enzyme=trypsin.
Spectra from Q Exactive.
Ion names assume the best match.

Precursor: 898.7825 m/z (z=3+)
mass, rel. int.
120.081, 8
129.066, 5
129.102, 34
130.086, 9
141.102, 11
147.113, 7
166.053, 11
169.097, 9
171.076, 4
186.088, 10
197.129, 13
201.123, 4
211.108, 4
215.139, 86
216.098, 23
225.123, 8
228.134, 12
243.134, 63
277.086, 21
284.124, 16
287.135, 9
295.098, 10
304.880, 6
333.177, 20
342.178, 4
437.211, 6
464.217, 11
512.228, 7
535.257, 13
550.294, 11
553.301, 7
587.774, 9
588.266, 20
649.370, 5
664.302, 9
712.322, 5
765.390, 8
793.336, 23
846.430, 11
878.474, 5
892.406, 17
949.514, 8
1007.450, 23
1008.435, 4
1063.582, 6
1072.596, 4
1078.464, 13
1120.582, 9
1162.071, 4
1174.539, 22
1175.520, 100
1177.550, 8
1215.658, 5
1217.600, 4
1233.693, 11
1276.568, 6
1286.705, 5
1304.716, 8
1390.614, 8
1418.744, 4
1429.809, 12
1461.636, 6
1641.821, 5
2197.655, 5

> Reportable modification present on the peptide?
Yes, report deamidation on Q24.

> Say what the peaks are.
129.102 -> y1-H2O, 130.086 -> y1-NH3, 141.102 -> PA-CO internal, 147.113 -> y1, 169.097 -> PA internal, 186.088 -> AN internal, 215.139 -> a2, 216.098 -> NT internal, 225.123 -> b2-H2O, 228.134 -> LN internal, 243.134 -> b2, 284.124 -> PAD internal, 287.135 -> ANT internal, 333.177 -> y3, 437.211 -> LADH internal, 464.217 -> y4, 535.257 -> y5, 553.301 -> b5-H2O, 588.266 -> y11++, 664.302 -> y6, 793.336 -> y7, 892.406 -> y8, 1007.450 -> y9, 1078.464 -> y10, 1120.582 -> b10, 1175.520 -> y11, 1215.658 -> b11-H2O, 1217.600 -> y23-H2O++, 1233.693 -> b11, 1276.568 -> y12, 1286.705 -> b12-H2O, 1304.716 -> b12, 1390.614 -> y13, 1418.744 -> b13, 1461.636 -> y14

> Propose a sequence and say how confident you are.
ELLNTLADHLLANTPADVEEAMGQ(+0.98)K
Match confidence: 98%

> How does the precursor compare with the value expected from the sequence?
The mass error is +1.4 ppm, as the calculated m/z is 898.7812.

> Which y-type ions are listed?
y1, y3, y4, y5, y6, y7, y8, y9, y10, y11, y12, y13 and y14.

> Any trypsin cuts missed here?
Zero missed sites.

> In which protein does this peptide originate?
Elongation factor Ts (tsf, P80700), residues 90 to 114.